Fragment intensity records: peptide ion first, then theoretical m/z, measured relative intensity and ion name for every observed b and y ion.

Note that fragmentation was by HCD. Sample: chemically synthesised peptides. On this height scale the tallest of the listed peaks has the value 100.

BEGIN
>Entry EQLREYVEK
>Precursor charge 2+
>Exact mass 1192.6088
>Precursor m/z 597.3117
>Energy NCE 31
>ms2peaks
pk 147.113 84 y1
pk 258.108 11 b2
pk 276.155 58 y2
pk 328.672 1 b5²⁺
pk 371.193 1 b3
pk 375.224 15 y3
pk 410.203 9 b6²⁺
pk 459.738 3 b7²⁺
pk 468.761 3 y7²⁺
pk 527.294 9 b4
pk 532.790 21 y8²⁺
pk 538.287 12 y4
pk 656.336 19 b5
pk 667.330 6 y5
pk 819.400 53 b6
pk 823.431 7 y6
pk 918.468 100 b7
pk 936.515 16 y7
pk 1047.510 90 b8
END

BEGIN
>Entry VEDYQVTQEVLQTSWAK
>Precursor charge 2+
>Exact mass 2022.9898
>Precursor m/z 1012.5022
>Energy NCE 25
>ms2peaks
pk 147.113 4 y1
pk 218.150 8 y2
pk 229.118 8 b2
pk 344.145 24 b3
pk 404.229 10 y3
pk 491.261 17 y4
pk 507.209 10 b4
pk 592.309 24 y5
pk 635.267 32 b5
pk 720.367 24 y6
pk 734.336 31 b6
pk 759.402 4 y13²⁺
pk 833.452 33 y7
pk 835.383 6 b7
pk 840.933 4 y14²⁺
pk 898.447 1 y15²⁺
pk 932.520 22 y8
pk 963.442 8 b8
pk 1061.563 28 y9
pk 1092.484 12 b9
pk 1189.621 28 y10
pk 1191.553 10 b10
pk 1290.669 100 y11
pk 1304.637 5 b11
pk 1389.737 45 y12
pk 1432.695 3 b12
pk 1517.796 18 y13
pk 1533.743 2 b13
pk 1680.859 3 y14
pk 1795.886 3 y15
END

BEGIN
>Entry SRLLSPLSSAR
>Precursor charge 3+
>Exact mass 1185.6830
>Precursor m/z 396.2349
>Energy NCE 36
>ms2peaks
pk 175.119 38 y1
pk 244.140 19 b2
pk 246.156 8 y2
pk 279.174 5 b5²⁺
pk 315.682 3 y6²⁺
pk 327.700 7 b6²⁺
pk 333.188 21 y3
pk 357.224 18 b3
pk 420.220 100 y4
pk 470.309 23 b4
pk 533.304 27 y5
pk 557.341 78 b5
pk 630.357 13 y6
pk 767.477 1 b7
END